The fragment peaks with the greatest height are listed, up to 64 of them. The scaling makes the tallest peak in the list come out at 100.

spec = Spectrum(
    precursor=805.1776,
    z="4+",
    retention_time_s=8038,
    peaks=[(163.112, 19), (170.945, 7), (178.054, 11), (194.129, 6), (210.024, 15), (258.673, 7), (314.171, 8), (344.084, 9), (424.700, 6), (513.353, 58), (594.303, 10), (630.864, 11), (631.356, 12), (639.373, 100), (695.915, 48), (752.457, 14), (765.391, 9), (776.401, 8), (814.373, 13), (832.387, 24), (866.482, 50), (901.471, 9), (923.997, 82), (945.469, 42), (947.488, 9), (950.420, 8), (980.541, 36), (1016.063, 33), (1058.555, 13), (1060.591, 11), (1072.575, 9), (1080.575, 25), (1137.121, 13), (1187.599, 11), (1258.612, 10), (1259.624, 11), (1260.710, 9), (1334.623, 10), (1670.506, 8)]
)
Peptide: no confident match
Observed mass: 3216.681 Da

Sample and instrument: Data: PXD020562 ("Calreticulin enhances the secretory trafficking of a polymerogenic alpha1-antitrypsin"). The biological material was derived from Homo sapiens. Sample details: strain: Huh7.5; material: hepatoma cells; treatment: transfected with eYFP-ATZ; extract: GFP-Trap pull-down of eYFP-ATZ. The proteins underwent trypsin digestion. Dissociation method: HCD.